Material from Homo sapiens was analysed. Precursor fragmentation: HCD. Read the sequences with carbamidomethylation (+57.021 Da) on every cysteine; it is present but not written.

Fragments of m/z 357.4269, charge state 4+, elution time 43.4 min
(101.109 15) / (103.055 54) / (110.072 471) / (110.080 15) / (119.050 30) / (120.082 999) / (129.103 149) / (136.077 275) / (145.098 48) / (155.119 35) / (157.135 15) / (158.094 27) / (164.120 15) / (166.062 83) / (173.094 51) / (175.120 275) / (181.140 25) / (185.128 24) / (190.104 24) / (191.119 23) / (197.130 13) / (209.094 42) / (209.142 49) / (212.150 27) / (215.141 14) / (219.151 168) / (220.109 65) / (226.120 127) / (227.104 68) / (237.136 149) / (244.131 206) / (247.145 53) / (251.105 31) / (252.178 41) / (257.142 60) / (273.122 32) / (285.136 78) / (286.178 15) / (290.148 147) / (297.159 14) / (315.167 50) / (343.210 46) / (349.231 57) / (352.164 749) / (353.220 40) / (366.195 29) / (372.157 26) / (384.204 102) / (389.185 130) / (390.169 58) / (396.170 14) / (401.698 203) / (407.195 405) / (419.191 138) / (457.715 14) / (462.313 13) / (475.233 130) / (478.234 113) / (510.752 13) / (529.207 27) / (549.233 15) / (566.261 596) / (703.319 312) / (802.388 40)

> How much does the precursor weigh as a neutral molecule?
Mass (neutral) 1425.678 Da, computed as (m/z − 1.00728) × 4.

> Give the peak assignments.
- y1 +R, 175.120
- y2 +D, 290.148
- y3 +E, 419.191
- y4 +F, 566.261
- y5 +H, 703.319
- y5++, 352.164
- y6 +V, 802.388
- y6++, 401.698
- y7++ +F, 475.233
- y8++ +A, 510.752
- b2 +KD, 244.131
- b3 +Y, 407.195
- b4 +A, 478.234
- y1-NH3, 158.094
- y2-NH3, 273.122
- y4-NH3, 549.233
- b2-H2O, 226.120
- b2-NH3, 227.104
- b3-H2O, 389.185
- b3-NH3, 390.169
- a1, 101.109
- int(VH-CO), 209.142
- int(FV-CO), 219.151
- int(VH), 237.136
- int(FV), 247.145
- int(HF-CO), 257.142
- int(HF), 285.136
- int(FVH), 384.204
- int(HFED), 529.207
- imm H, 110.072
- imm F, 120.082
- imm Y, 136.077

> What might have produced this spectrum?
KDYAFVHFEDR
Certainty: confident, 99%

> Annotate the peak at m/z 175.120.
What appears at m/z 175.120 is y1, namely the last residue (R), charge 1+.

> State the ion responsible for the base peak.
For m/z 120.082, the assignment is imm F: the immonium ion of phenylalanine.

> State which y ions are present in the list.
y1, y2, y3, y4, y5, y6, y7 and y8.